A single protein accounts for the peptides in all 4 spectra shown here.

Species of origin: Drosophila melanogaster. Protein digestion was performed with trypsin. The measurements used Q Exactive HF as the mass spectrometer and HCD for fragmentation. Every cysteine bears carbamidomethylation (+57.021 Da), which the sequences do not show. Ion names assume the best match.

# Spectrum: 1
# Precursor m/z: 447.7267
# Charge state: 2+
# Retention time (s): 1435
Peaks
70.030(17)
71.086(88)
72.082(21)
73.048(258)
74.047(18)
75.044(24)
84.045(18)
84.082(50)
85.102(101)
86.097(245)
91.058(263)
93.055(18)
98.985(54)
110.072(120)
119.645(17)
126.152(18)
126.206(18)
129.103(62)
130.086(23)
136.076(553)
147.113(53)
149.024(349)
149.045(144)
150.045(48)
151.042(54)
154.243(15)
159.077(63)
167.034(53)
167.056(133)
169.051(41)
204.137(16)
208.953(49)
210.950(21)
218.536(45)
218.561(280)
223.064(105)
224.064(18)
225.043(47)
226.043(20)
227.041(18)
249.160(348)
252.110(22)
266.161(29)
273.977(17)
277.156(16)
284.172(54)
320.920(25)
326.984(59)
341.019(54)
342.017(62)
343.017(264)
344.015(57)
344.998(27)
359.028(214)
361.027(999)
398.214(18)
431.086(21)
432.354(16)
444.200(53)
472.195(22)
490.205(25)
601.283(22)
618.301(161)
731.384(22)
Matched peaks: 147.113: y1 +K, 284.172: y2 +H, 398.214: y3 +N, 618.301: y5 +GY, 731.384: y6 +I, 277.156: b2 +YI, 129.103: y1-H2O, 130.086: y1-NH3, 266.161: y2-H2O, 249.160: a2, 472.195: internal GYNH, 84.082: immonium K-NH3, 86.097: immonium L/I, 110.072: immonium H, 136.076: immonium Y
Rank 1: YIGYNHK, probability 98%

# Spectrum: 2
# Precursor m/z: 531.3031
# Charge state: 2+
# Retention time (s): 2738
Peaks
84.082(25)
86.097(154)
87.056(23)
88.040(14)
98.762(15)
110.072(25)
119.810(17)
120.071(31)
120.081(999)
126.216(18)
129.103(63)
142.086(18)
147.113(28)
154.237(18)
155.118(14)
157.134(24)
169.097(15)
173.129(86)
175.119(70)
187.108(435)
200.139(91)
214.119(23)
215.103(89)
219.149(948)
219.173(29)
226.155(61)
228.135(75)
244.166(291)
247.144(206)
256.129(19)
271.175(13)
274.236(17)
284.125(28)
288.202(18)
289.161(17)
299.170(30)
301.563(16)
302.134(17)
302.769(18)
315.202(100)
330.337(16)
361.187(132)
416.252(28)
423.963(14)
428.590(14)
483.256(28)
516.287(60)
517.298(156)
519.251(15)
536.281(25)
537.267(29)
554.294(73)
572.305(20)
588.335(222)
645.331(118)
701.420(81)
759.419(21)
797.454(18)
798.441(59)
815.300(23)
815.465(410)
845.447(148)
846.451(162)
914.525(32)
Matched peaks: 147.113: y1 +K, 244.166: y2 +P, 315.202: y3 +A, 416.252: y4 +T, 517.298: y5 +T, 588.335: y6 +A, 701.420: y7 +L, 815.465: y8 +N, 914.525: y9 +V, 247.144: b2 +FV, 361.187: b3 +N, 129.103: y1-H2O, 226.155: y2-H2O, 797.454: y8-H2O, 798.441: y8-NH3, 219.149: a2, 169.097: internal AP, 200.139: internal NL-CO, 214.119: internal VN, 228.135: internal NL, 299.170: internal NLA, 84.082: immonium K-NH3, 86.097: immonium L/I, 87.056: immonium N, 120.081: immonium F
Rank 1: FVNLATTAPK, probability 99%

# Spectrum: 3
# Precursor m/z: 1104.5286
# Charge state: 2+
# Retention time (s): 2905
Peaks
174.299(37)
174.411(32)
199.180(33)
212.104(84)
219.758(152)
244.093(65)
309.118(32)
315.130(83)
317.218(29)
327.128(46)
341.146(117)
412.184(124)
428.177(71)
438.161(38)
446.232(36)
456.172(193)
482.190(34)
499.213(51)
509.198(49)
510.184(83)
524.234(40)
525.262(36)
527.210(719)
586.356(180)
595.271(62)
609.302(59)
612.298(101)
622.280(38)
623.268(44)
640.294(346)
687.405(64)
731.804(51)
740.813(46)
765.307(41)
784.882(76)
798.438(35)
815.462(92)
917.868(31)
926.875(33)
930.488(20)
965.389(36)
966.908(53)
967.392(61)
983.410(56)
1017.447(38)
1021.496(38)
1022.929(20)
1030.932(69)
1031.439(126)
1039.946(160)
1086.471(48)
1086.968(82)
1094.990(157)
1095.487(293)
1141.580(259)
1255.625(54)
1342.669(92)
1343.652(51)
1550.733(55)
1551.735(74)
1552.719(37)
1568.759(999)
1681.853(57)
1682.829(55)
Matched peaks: 317.218: y3 +GLK, 586.356: y6 +PTA, 687.405: y7 +T, 815.462: y8 +Q, 930.488: y9 +D, 1141.580: y11 +PN, 1255.625: y12 +N, 1342.669: y13 +S, 1568.759: y15 +PE, 784.882: y15 2+, 1681.853: y16 +I, 327.128: b3 +DPN, 456.172: b4 +E, 527.210: b5 +A, 640.294: b6 +I, 798.438: y8-NH3, 1550.733: y15-H2O, 1551.735: y15-NH3, 309.118: b3-H2O, 438.161: b4-H2O, 509.198: b5-H2O, 510.184: b5-NH3, 622.280: b6-H2O, 623.268: b6-NH3, 428.177: a4, 499.213: a5, 612.298: a6, 212.104: internal PN, 244.093: internal NE, 315.130: internal NEA, 341.146: internal PNE, 412.184: internal PNEA
Rank 1: DPNEAIPESNPNDQTPTAGLK, probability 99%

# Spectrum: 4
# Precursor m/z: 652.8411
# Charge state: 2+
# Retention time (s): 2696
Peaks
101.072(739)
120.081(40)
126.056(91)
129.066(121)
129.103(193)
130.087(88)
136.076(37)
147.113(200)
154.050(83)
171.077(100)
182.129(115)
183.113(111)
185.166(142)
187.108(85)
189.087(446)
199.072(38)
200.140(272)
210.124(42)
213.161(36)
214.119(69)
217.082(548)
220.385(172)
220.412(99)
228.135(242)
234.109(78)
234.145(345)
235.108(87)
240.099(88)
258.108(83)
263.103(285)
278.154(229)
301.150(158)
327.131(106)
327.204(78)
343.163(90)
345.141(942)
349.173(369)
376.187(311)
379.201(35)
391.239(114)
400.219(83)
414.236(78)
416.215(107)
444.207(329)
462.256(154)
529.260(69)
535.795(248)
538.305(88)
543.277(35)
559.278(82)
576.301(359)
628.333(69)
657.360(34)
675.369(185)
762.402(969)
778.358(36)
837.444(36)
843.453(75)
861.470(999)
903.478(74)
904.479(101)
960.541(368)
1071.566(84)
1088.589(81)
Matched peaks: 147.113: y1 +K, 234.145: y2 +S, 349.173: y3 +D, 462.256: y4 +I, 576.301: y5 +N, 675.369: y6 +V, 762.402: y7 +S, 861.470: y8 +V, 960.541: y9 +V, 1088.589: y10 +Q, 217.082: b2 +SE, 345.141: b3 +Q, 444.207: b4 +V, 543.277: b5 +V, 129.103: y1-H2O, 130.087: y1-NH3, 559.278: y5-NH3, 657.360: y6-H2O, 843.453: y8-H2O, 1071.566: y10-NH3, 535.795: y10-H2O 2+, 199.072: b2-H2O, 327.131: b3-H2O, 189.087: a2, 416.215: a4, 187.108: internal VS, 200.140: internal QV-CO, 214.119: internal VN, 228.135: internal QV, 240.099: internal EQ-H2O, 258.108: internal EQ, 301.150: internal SVN, 327.204: internal QVV, 343.163: internal NID, 400.219: internal VSVN, 414.236: internal QVVS, 101.072: immonium Q
Rank 1: SEQVVSVNIDSK, probability 99%

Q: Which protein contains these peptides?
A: BcDNA.GH08860 (Tps1, Q9Y119).

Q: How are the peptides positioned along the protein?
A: DPNEAIPESNPNDQTPTAGLK (74-94), SEQVVSVNIDSK (95-106), FVNLATTAPK (284-293), YIGYNHK (524-530).

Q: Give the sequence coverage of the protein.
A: The covered part amounts to 50 of 809 residues (6%).